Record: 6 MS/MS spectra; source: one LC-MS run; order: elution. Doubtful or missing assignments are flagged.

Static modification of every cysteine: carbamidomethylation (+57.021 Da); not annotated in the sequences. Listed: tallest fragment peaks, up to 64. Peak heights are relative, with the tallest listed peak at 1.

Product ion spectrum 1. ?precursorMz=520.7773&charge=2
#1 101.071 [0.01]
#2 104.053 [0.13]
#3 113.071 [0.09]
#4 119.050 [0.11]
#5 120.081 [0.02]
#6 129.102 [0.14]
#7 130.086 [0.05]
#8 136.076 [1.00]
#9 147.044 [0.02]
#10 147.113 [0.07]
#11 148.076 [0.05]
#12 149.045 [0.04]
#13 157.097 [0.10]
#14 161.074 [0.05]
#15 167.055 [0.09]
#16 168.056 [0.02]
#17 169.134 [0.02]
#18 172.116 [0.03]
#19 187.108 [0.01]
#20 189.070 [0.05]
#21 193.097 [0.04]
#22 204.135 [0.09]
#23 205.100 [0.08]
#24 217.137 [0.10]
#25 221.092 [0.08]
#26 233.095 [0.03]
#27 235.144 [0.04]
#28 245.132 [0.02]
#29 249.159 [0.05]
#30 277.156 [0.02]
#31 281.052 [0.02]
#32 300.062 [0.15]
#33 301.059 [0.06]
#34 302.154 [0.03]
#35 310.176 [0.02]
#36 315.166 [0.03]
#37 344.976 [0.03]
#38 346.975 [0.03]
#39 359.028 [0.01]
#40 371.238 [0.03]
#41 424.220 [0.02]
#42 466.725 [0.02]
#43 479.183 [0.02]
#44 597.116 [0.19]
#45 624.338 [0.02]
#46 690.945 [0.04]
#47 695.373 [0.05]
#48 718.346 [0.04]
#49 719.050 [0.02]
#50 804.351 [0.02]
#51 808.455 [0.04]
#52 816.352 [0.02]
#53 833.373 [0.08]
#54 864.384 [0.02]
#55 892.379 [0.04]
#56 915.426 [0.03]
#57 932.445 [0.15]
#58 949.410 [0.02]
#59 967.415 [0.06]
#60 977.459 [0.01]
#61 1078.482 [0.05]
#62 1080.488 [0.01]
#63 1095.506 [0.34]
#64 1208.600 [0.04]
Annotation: 147.113 y1 +K, 310.176 y2 +Y, 424.220 y3 +N, 624.338 y5 +TV, 695.373 y6 +A, 808.455 y7 +I, 233.095 b2 +TM, 129.102 y1-H2O, 130.086 y1-NH3, 205.100 a2, 315.166 internal TVN, 104.053 imm(M), 136.076 imm(Y)
Potential peptides:
1) TMIATVNYK (secure, 99%)
Calculated monoisotopic mass: 1039.5372 Da
Further peaks fit a co-eluting peptide: YGMIYVDRDNEGK/3 at m/z 520.58, with 204.135 y2, 221.092 b2, 718.346 y6, 833.373 y7, 932.445 y8, 1095.506 y9

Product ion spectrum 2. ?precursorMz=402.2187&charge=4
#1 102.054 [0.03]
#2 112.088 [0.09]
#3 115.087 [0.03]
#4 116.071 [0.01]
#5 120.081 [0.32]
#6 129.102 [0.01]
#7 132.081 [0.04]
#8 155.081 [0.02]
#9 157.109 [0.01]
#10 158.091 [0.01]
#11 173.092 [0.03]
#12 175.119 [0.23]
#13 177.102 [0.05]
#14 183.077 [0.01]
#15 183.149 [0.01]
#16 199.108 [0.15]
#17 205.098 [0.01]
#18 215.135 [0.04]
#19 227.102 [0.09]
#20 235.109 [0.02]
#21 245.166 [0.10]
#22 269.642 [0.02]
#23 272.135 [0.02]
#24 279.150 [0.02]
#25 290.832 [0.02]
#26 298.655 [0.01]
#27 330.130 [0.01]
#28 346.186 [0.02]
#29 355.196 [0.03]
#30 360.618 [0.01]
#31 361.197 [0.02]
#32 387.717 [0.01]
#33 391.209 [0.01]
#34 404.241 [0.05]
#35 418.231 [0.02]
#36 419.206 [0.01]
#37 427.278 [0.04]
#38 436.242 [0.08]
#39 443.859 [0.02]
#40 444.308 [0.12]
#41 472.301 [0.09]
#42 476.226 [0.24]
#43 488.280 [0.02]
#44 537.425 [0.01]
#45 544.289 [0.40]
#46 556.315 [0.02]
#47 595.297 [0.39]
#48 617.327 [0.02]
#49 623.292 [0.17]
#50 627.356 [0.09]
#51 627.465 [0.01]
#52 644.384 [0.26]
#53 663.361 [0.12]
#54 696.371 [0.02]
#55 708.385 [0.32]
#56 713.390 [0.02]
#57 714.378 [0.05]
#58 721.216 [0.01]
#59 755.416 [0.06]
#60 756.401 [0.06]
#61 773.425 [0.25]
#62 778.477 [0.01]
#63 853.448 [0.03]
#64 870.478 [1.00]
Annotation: 175.119 y1 +R, 444.308 y3 +IR, 644.384 y5 +AE, 773.425 y6 +E, 870.478 y7 +P, 290.832 y7^3, 205.098 b2 +GF, 361.197 b3 +R, 476.226 b4 +D, 623.292 b5 +F, 157.109 y1-H2O, 158.091 y1-NH3, 427.278 y3-NH3, 556.315 y4-NH3, 627.356 y5-NH3, 755.416 y6-H2O, 756.401 y6-NH3, 853.448 y7-NH3, 177.102 a2, 595.297 a5, 199.108 internal PE-CO, 227.102 internal PE, 272.135 internal RD, 330.130 internal EAE, 419.206 internal FRD, 696.371 internal PEAEIR, 102.054 imm(E), 112.088 imm(R-NH3), 120.081 imm(F)
Potential peptides:
1) GFRDFLPEAEIRR (secure, 99%)
Calculated monoisotopic mass: 1604.8423 Da

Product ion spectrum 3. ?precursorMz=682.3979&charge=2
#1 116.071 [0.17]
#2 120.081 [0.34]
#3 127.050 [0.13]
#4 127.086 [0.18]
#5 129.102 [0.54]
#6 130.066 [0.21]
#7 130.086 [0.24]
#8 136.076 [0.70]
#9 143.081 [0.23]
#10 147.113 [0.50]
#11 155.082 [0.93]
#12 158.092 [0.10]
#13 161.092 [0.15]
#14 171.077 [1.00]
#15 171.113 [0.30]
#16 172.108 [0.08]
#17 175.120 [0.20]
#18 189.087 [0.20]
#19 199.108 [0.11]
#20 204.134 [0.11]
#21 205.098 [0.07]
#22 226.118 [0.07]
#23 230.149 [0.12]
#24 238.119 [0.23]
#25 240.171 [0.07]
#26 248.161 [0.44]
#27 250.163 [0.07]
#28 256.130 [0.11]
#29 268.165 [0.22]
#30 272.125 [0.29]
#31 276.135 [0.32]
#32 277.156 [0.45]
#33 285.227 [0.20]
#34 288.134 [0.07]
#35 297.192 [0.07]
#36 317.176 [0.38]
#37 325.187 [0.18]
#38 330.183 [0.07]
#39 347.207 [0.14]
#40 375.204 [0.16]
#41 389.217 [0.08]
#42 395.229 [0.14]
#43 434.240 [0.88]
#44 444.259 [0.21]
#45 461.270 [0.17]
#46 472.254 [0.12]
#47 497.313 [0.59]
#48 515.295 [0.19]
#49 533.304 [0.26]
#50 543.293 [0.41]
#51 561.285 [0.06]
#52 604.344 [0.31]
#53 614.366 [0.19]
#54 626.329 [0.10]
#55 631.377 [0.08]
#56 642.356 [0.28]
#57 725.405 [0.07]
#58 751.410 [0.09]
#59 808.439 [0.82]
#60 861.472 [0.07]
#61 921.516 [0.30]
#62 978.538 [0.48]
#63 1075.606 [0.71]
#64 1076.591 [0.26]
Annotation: 147.113 y1 +K, 204.134 y2 +G, 461.270 y5 +SGI, 631.377 y7 +GI, 861.472 y9 +ET, 277.156 b2 +IY, 129.102 y1-H2O, 130.086 y1-NH3, 136.076 imm(Y)
Potential peptides:
1) IYLIETGISGIGK (probable, 90%)
Calculated monoisotopic mass: 1362.7759 Da
Further peaks fit a co-eluting peptide: TSTPGLGFAVWTK/2 at m/z 682.87, with 189.087 b2, 248.161 y2, 434.240 y3, 533.304 y4, 604.344 y5, 751.410 y6, 808.439 y7, 921.516 y8, 978.538 y9

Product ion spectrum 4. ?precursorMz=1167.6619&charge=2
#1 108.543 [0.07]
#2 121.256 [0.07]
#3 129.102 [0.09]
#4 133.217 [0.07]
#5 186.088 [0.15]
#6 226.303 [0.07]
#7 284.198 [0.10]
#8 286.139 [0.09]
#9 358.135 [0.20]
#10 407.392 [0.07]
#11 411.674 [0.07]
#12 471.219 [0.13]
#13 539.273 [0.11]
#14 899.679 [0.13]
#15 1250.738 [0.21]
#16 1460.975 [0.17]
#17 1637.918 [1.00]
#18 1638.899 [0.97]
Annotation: 1637.918 y14, 186.088 b2 +NA, 358.135 b4 +DG, 471.219 b5 +I, 129.102 y1-H2O, 284.198 internal GIL, 286.139 internal DGI
Potential peptides:
1) NADGILIPPPLRFDILAEIEK (uncertain, 60%)
2) none of these (uncertain, 40%)

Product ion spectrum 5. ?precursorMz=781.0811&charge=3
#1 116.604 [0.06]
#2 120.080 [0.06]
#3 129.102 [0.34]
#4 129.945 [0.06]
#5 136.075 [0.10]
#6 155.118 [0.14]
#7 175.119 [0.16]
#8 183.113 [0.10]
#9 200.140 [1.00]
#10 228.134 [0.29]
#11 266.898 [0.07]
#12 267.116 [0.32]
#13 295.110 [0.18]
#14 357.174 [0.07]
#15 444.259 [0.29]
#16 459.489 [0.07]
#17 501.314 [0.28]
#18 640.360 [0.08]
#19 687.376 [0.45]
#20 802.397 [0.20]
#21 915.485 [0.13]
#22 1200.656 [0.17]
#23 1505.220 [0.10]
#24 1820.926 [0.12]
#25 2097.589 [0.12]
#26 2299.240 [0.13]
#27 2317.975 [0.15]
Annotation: 175.119 y1 +R, 501.314 y4 +VNL, 687.376 y6 +AD, 802.397 y7 +D, 915.485 y8 +L, 1200.656 y11 +TAL, 228.134 b2 +NI, 357.174 b3 +E, 200.140 a2
Potential peptides:
1) NIEDAVEEIKTALLDADVNLR (probable, 90%)
Calculated monoisotopic mass: 2340.2173 Da

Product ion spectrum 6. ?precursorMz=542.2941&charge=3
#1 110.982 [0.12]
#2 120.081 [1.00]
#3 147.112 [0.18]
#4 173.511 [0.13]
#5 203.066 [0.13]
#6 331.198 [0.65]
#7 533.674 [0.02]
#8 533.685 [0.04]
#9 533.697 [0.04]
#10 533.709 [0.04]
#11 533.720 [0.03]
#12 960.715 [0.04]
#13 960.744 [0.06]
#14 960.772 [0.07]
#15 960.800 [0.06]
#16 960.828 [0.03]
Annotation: 147.112 y1 +K, 331.198 y3 +PS, 203.066 b2 +SD, 120.081 imm(F)
Potential peptides:
1) SDDFLIFLVPFPSK (uncertain, 60%)
2) none of these (uncertain, 40%)

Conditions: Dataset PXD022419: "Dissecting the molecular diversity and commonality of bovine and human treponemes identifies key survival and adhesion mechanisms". Proteolysis was carried out with trypsin. Measured on Q Exactive.